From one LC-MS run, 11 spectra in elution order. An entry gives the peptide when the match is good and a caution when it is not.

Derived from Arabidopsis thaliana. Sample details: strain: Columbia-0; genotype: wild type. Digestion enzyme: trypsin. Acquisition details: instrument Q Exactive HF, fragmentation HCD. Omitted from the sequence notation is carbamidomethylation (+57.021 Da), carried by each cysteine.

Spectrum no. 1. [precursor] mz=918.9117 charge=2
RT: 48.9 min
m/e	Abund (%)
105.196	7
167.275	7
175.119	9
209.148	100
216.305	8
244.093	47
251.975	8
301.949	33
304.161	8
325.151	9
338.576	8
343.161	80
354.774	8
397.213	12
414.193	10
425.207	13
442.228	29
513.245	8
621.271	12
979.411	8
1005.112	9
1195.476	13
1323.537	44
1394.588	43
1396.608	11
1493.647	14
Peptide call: QDVVAGADTTEQGMEER at M+1 (0.99)
Chemical formula: C72H118N22O32S
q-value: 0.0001
Ion assignments: [(175.119, "y1 +R"), (304.161, "y2 +E"), (621.271, "y5 +GME"), (979.411, "y8 +TEQ"), (1195.476, "y10 +DT"), (1323.537, "y12 +GA"), (1394.588, "y13 +A"), (1493.647, "y14 +V"), (244.093, "b2 +QD"), (343.161, "b3 +V"), (442.228, "b4 +V"), (325.151, "b3-H2O"), (425.207, "b4-NH3")]

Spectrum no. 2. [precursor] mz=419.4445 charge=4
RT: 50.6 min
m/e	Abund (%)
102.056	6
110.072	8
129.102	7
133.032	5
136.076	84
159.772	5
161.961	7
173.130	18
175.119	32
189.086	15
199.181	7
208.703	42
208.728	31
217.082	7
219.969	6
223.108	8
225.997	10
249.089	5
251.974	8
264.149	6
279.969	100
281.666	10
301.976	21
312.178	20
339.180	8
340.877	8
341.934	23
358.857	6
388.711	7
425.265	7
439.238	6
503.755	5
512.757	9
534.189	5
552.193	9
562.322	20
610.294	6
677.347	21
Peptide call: YSEN(+0.98)GVM(+15.99)TVDHLHR (0.90)
Chemical formula: C70H107N21O25S
Precursor mass error: +1.3 ppm
Ion assignments: [(175.119, "y1 +R"), (312.178, "y2 +H"), (425.265, "y3 +L"), (562.322, "y4 +H"), (281.666, "y4^2+"), (677.347, "y5 +D"), (339.180, "y5^2+"), (388.711, "y6^2+ +V"), (439.238, "y7^2+ +T"), (512.757, "y8^2+ +M(+15.99)"), (552.193, "b5"), (503.755, "y8-H2O^2+"), (534.189, "b5-H2O"), (223.108, "a2"), (189.086, "SE-CO internal"), (217.082, "SE internal"), (249.089, "M(+15.99)T internal"), (102.056, "imm(E)"), (110.072, "imm(H)"), (136.076, "imm(Y)")]

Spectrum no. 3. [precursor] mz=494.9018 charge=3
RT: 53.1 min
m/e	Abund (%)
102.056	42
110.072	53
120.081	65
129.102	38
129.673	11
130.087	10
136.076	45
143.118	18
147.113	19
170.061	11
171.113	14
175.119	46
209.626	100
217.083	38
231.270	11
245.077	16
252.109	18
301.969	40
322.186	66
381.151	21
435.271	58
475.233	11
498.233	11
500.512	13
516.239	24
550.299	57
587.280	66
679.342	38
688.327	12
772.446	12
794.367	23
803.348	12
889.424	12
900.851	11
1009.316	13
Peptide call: ERTEATDEDIFR at M+1 (0.99)
Chemical formula: C61H96N18O25
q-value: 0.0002
Ion assignments: [(175.119, "y1 +R"), (322.186, "y2 +F"), (435.271, "y3 +I"), (550.299, "y4 +D"), (679.342, "y5 +E"), (794.367, "y6 +D"), (516.239, "b4"), (587.280, "b5 +A"), (688.327, "b6 +T"), (803.348, "b7 +D"), (209.626, "y3-NH3^2+"), (498.233, "b4-H2O"), (102.056, "a1"), (217.083, "TD internal"), (245.077, "DE internal"), (120.081, "imm(F)")]

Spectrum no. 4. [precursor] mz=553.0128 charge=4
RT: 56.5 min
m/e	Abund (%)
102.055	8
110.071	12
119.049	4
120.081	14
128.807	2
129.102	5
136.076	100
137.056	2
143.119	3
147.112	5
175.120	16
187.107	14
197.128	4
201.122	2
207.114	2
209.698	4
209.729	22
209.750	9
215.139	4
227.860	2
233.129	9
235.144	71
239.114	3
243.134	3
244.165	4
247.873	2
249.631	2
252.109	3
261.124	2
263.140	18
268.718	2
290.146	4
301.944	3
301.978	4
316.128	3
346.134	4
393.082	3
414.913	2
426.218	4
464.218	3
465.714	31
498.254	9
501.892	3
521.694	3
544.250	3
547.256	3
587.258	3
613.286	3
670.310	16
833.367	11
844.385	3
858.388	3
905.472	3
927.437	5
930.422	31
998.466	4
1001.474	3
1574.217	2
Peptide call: YVAYNHTTVGTAPYGDHWR at M+1 (0.90)
Chemical formula: C101H138N28O29
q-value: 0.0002
Ion assignments: [(175.120, "y1 +R"), (498.254, "y3 +HW"), (249.631, "y3^2+"), (613.286, "y4 +D"), (670.310, "y5 +G"), (833.367, "y6 +Y"), (930.422, "y7 +P"), (465.714, "y7^2+"), (1001.474, "y8 +A"), (263.140, "b2 +YV"), (235.144, "a2"), (201.122, "TV internal"), (233.129, "PY-CO internal"), (239.114, "HT internal"), (252.109, "NH internal"), (261.124, "PY internal"), (110.071, "imm(H)"), (136.076, "imm(Y)")]

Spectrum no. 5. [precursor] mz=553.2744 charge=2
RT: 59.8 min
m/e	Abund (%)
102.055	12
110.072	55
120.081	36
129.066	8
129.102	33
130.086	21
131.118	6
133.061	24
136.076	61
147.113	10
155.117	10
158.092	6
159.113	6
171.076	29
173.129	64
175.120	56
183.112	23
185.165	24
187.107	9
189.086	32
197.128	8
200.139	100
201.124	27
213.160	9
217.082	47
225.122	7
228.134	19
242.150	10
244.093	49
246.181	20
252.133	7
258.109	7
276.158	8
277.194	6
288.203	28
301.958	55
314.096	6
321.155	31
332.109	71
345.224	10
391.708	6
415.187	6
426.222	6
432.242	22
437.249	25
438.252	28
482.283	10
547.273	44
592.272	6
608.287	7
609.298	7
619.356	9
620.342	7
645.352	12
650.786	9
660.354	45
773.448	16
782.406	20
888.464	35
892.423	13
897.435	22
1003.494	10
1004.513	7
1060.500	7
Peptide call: TDDILDGEVK at M+1 (0.99)
Chemical formula: C46H77N11O20
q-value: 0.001
Ion assignments: [(147.113, "y1 +K"), (246.181, "y2 +V"), (432.242, "y4 +GE"), (547.273, "y5 +D"), (660.354, "y6 +L"), (773.448, "y7 +I"), (888.464, "y8 +D"), (1003.494, "y9 +D"), (217.082, "b2 +TD"), (332.109, "b3 +D"), (129.102, "y1-H2O"), (130.086, "y1-NH3"), (314.096, "b3-H2O"), (189.086, "a2"), (102.055, "imm(E)")]

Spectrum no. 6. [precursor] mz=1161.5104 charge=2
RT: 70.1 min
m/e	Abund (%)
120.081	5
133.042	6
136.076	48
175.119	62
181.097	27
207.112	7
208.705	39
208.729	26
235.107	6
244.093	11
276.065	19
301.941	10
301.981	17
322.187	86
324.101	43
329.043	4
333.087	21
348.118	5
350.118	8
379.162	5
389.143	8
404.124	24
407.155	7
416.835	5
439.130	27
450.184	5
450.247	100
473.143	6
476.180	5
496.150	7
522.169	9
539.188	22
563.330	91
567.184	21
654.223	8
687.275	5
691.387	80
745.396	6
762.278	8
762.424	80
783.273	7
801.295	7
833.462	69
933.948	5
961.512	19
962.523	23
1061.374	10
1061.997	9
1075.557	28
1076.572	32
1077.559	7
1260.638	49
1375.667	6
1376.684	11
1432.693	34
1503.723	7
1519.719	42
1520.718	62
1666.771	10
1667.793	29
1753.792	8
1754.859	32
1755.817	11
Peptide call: YCDGASFSGDGQNQAAQLQFR at M+2 (0.99)
Chemical formula: C97H142N30O35S
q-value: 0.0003
Ion assignments: [(175.119, "y1 +R"), (322.187, "y2 +F"), (450.247, "y3 +Q"), (563.330, "y4 +L"), (691.387, "y5 +Q"), (762.424, "y6 +A"), (833.462, "y7 +A"), (961.512, "y8 +Q"), (1075.557, "y9 +N"), (1260.638, "y11 +GQ"), (1375.667, "y12 +D"), (1432.693, "y13 +G"), (1519.719, "y14 +S"), (1666.771, "y15 +F"), (324.101, "b2 +YC"), (439.130, "b3 +D"), (496.150, "b4 +G"), (567.184, "b5 +A"), (654.223, "b6 +S"), (801.295, "b7 +F"), (745.396, "y6-NH3"), (783.273, "b7-H2O"), (539.188, "a5"), (207.112, "SF-CO internal"), (235.107, "SF internal"), (244.093, "DGA internal"), (276.065, "CD internal"), (333.087, "CDG internal"), (379.162, "SFSG internal"), (404.124, "CDGA internal"), (407.155, "FSGD internal"), (120.081, "imm(F)"), (133.042, "imm(C(cam))"), (136.076, "imm(Y)"), (962.523, "y8 isotope"), (1520.718, "y14 isotope")]

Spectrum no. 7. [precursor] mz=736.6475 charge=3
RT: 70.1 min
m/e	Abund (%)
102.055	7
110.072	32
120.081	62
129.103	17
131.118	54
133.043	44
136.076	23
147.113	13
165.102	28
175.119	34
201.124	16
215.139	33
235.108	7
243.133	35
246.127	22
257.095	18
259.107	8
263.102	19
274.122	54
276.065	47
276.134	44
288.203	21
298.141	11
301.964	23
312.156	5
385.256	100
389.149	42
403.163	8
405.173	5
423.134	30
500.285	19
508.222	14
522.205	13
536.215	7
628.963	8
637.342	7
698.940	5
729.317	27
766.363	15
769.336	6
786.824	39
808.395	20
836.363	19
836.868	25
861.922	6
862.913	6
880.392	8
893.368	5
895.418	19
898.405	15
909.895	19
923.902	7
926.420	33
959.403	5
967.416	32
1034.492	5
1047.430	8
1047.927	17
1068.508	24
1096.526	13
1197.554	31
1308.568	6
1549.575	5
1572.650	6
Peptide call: ICDFVDCSNGICEHDPIR at M+1 (0.99)
Chemical formula: C90H139N27O32S3
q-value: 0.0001
Ion assignments: [(175.119, "y1 +R"), (288.203, "y2 +I"), (385.256, "y3 +P"), (500.285, "y4 +D"), (637.342, "y5 +H"), (926.420, "y7 +CE"), (1096.526, "y9 +GI"), (729.317, "y12^2+ +CSN"), (1572.650, "y13 +D"), (786.824, "y13^2+"), (836.363, "y14^2+ +V"), (909.895, "y15^2+ +F"), (967.416, "y16^2+ +D"), (1047.430, "y17^2+ +C"), (274.122, "b2 +IC"), (389.149, "b3 +D"), (536.215, "b4 +F"), (246.127, "a2"), (508.222, "a4"), (235.108, "DF-CO internal"), (263.102, "DF internal"), (276.065, "CD internal"), (403.163, "ICE internal"), (423.134, "CDF internal"), (522.205, "CDFV internal"), (102.055, "imm(E)"), (110.072, "imm(H)"), (120.081, "imm(F)"), (133.043, "imm(C(cam))"), (836.868, "y14^2+ isotope"), (1047.927, "y17^2+ isotope")]

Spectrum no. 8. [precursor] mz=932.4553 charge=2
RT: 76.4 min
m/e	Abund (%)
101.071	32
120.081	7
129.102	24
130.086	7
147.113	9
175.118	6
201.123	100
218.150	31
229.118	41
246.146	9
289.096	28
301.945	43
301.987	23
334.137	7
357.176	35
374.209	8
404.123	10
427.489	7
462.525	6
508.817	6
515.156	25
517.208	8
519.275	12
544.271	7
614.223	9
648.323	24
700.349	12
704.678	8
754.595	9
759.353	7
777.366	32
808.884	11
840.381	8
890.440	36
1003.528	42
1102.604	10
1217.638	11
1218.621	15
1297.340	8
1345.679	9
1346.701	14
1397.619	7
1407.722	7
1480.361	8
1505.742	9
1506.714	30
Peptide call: DIQCQDVLLEESDVAK at M+2 (0.99)
Chemical formula: C77H128N20O31S
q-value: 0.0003
Ion assignments: [(147.113, "y1 +K"), (218.150, "y2 +A"), (519.275, "y5 +SDV"), (648.323, "y6 +E"), (777.366, "y7 +E"), (890.440, "y8 +L"), (1003.528, "y9 +L"), (1102.604, "y10 +V"), (1217.638, "y11 +D"), (1345.679, "y12 +Q"), (1505.742, "y13 +C"), (229.118, "b2 +DI"), (357.176, "b3 +Q"), (517.208, "b4 +C"), (129.102, "y1-H2O"), (130.086, "y1-NH3"), (759.353, "y7-H2O"), (808.884, "y14-NH3^2+"), (201.123, "a2"), (289.096, "QC internal"), (404.123, "CQD internal"), (101.071, "imm(Q)")]

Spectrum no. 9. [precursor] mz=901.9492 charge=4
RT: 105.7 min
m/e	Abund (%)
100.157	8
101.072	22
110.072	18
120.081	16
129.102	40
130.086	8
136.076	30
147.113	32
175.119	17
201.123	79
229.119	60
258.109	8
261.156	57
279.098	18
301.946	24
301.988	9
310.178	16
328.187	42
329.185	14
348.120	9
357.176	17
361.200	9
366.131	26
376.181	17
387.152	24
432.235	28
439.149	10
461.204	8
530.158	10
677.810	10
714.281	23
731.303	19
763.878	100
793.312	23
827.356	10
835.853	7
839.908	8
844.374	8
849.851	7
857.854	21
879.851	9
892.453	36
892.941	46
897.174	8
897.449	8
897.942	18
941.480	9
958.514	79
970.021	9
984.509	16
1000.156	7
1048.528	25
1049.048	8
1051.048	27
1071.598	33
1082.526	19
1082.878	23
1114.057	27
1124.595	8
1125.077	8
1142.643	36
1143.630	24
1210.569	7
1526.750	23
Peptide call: DLQCETDKLNHFYTFILRPDASYSVLVDNK at M+3 (0.60)
Ion assignments: [(147.113, "y1 +K"), (261.156, "y2 +N"), (376.181, "y3 +D"), (1051.048, "y18^2+"), (1124.595, "y19^2+ +F"), (1082.526, "y27^3+"), (229.119, "b2 +DL"), (357.176, "b3 +Q"), (677.810, "b11^2+"), (129.102, "y1-H2O"), (130.086, "y1-NH3"), (201.123, "a2"), (329.185, "a3"), (328.187, "LVD internal"), (101.072, "imm(Q)"), (110.072, "imm(H)"), (120.081, "imm(F)"), (136.076, "imm(Y)")]

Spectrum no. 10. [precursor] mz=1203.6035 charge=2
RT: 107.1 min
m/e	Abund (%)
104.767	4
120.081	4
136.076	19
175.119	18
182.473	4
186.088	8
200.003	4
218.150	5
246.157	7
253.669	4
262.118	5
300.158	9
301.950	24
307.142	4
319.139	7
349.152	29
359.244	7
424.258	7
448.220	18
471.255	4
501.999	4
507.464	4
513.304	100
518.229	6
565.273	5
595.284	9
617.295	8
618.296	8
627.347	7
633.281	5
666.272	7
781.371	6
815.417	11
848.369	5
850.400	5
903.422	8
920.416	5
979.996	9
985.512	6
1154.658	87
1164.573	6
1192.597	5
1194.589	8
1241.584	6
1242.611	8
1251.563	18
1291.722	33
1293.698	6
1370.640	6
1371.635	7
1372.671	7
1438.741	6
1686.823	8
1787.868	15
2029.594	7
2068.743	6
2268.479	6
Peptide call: NAYVFWDAFHPTEAANVIIAR at M+1 (0.99)
Chemical formula: C113H161N29O30
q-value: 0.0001
Ion assignments: [(175.119, "y1 +R"), (246.157, "y2 +A"), (359.244, "y3 +I"), (1154.658, "y11"), (1291.722, "y12 +H"), (186.088, "b2 +NA"), (349.152, "b3 +Y"), (448.220, "b4 +V"), (595.284, "b5 +F"), (781.371, "b6 +W"), (1251.563, "b10"), (1194.589, "parent-NH3^2+"), (120.081, "imm(F)"), (136.076, "imm(Y)")]

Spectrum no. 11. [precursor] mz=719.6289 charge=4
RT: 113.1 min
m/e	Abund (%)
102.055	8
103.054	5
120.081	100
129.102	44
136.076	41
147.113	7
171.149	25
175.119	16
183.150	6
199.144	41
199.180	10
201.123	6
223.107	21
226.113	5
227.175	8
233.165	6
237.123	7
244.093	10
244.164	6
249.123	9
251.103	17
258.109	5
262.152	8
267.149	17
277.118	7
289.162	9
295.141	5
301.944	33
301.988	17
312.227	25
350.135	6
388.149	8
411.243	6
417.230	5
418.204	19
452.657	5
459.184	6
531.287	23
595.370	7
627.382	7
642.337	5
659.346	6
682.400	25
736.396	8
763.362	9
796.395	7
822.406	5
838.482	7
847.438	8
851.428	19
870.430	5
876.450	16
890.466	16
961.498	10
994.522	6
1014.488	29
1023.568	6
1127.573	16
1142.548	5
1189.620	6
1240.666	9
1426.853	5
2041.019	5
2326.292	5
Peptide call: KYPIGPEHYTLYEFIGQGVSALVHR at M+1 (0.90)
Chemical formula: C135H200N34O36
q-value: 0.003
Ion assignments: [(175.119, "y1 +R"), (411.243, "y3 +VH"), (595.370, "y5 +AL"), (682.400, "y6 +S"), (838.482, "y8 +GV"), (1023.568, "y10 +GQ"), (796.395, "b13^2+"), (102.055, "imm(E)"), (120.081, "imm(F)"), (136.076, "imm(Y)")]